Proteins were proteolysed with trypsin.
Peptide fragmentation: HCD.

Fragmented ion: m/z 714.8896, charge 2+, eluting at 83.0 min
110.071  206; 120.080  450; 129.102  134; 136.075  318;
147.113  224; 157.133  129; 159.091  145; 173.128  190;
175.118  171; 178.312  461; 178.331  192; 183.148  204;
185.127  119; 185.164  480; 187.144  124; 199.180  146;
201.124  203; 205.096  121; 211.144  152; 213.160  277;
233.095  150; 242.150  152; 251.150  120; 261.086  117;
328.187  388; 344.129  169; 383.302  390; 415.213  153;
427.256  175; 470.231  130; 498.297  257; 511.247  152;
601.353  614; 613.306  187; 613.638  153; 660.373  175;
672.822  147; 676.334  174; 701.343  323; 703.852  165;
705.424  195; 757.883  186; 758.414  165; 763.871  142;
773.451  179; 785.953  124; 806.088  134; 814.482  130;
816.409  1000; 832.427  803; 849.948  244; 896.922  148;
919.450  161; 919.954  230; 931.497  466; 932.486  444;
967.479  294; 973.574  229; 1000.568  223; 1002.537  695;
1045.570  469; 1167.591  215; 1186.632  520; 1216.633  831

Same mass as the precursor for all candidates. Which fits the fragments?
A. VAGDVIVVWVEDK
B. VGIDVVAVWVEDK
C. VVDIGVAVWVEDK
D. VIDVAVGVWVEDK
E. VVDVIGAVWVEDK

Answer D: VIDVAVGVWVEDK. Ion matches (b and y): 2 for A, 2 for B, 4 for C, 10 for D and 2 for E.

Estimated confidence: 99%
Assignments:
| m/z | ion |
|---|---|
| 129.10 | y1-H2O |
| 147.11 | y1 |
| 159.09 | imm(W) |
| 185.16 | a2 |
| 213.16 | b2 |
| 328.19 | b3 |
| 427.26 | b4 |
| 498.30 | b5 |
| 676.33 | y5 |
| 832.43 | y7 |
| 931.50 | y8 |
| 1002.54 | y9 |
| 1216.63 | y11 |